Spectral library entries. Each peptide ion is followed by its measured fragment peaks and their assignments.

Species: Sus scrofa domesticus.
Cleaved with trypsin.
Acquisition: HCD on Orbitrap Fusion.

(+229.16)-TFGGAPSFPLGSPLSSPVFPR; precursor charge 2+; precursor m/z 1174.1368
```text
1743.401, 5
1685.901, 8
1353.749, 26 "y13"
1225.144, 5
1165.627, 7 "p-NH3^2"
1143.616, 19 "y11"
1086.589, 7 "y10"
1027.037, 6
999.561, 20 "y9"
994.519, 25 "b8"
976.503, 7 "b8-H2O"
968.121, 6
966.525, 21 "a8"
938.707, 4
847.449, 22 "b7"
844.416, 4
829.442, 5 "b7-H2O"
819.453, 6 "a7"
789.426, 7 "y7"
751.245, 5
703.772, 5
702.395, 8 "y6"
663.366, 100 "b5"
635.427, 5
635.371, 76 "a5"
627.611, 4
615.361, 21 "y5"
598.333, 5 "y5-NH3"
592.329, 72 "b4"
564.335, 10 "a4"
535.307, 24 "b3"
478.286, 26 "b2"
460.278, 6 "b2-H2O"
450.292, 17 "a2"
419.240, 6 "y3"
402.213, 14 "y3-NH3"
355.198, 9 "internal PLGS"
331.218, 48 "b1"
314.249, 4
311.708, 4
303.692, 4
303.223, 24 "a1"
287.191, 10
272.172, 20 "y2"
261.663, 4
255.145, 19 "y2-NH3"
230.170, 53 "cleaved tag"
221.467, 4
212.140, 5
211.144, 5 "internal PL"
199.695, 4
197.128, 6 "internal PV"
186.153, 4
185.091, 4 "internal PS"
183.149, 8 "internal PL-CO"
177.624, 4
175.156, 5
175.119, 7 "y1"
173.497, 37
173.488, 22
173.149, 8
169.133, 4 "internal PV-CO"
158.259, 4
120.081, 5 "imm(F)"
```
Match confidence: secure, 99%